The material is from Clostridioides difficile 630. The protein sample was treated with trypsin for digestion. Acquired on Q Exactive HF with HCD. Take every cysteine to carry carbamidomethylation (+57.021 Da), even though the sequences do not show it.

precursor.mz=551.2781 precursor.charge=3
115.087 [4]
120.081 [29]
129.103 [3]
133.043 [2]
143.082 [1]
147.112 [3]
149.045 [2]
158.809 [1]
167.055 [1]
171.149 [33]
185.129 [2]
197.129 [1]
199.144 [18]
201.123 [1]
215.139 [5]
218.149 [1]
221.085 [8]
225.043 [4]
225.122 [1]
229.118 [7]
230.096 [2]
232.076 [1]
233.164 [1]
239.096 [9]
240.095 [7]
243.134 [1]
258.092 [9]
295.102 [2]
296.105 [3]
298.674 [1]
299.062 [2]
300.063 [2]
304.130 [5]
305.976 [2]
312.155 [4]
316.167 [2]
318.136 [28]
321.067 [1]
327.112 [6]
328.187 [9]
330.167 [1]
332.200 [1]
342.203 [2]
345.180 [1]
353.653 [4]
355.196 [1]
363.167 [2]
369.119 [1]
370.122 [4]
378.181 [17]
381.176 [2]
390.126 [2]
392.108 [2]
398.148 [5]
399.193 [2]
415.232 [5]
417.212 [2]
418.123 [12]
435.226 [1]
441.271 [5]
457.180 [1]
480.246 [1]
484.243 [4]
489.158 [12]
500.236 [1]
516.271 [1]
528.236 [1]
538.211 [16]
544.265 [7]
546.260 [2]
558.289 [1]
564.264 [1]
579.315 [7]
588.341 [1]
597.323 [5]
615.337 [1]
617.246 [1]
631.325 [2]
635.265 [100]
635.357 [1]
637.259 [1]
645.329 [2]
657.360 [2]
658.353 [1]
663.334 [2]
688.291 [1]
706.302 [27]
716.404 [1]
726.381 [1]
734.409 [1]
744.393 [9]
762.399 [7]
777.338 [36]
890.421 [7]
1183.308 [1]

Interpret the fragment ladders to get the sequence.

The precursor has m/z 551.2781 and charge 3+, which gives a neutral mass of 1650.812 Da.

y-ion ladder, read starting at the C-terminus, from H2O plus a proton (19.018):
y1 147.112: +128.094 = K
y2 218.149: +71.037 = A
y3 378.181: +160.032 = C(+57.02)
y4 538.211: +160.030 = C(+57.02)
y5 635.265: +97.054 = P
y6 706.302: +71.037 = A
y7 777.338: +71.036 = A
y8 890.421: +113.083 = L/I
Mass difference, last y ion to MH+: 761.40 = a gap, not read here

The b-ion series, read from the N-terminus, with a start of 1.007 (one proton):
b2 199.144: +198.137 = maybe V + V
b3 328.187: +129.043 = E
b4 441.271: +113.084 = L/I
b6 615.337: +174.066 = maybe S + S
b7 762.399: +147.062 = F

From these steps alone: [198.137 Da]EL[174.066 Da]FLAAPCCAK. Each L may be isoleucine.

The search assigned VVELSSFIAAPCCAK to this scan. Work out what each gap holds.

VV accounts for the 198.137 gap (calc. 198.137).
SS accounts for the 174.066 gap (calc. 174.064).
Whole peptide: calculated 1650.811 Da, measured 1650.812.

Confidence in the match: near certain
Explained peaks: 115.087: int AA-CO; 120.081: F immonium; 129.103: y1-H2O; 133.043: C(cam) immonium; 143.082: int AA; 147.112: y1; 171.149: a2; 185.129: int IA; 199.144: b2; 201.123: y2-NH3; 215.139: int EL-CO; 218.149: y2; 225.122: int EL-H2O; 229.118: int VE; 230.096: int PC-CO; 232.076: int CA; 243.134: int EL; 258.092: int PC; 312.155: int ELS-H2O; 318.136: y5++; 321.067: int CC; 328.187: b3; 330.167: int ELS; 342.203: int VEL; 353.653: y6++; 378.181: y3; 392.108: int CCA; 418.123: int PCC; 435.226: int LSSF; 441.271: b4; 489.158: int APCC; 538.211: y4; 597.323: b6-H2O; 615.337: b6; 635.265: y5; 706.302: y6; 734.409: a7; 744.393: b7-H2O; 762.399: b7; 777.338: y7; 890.421: y8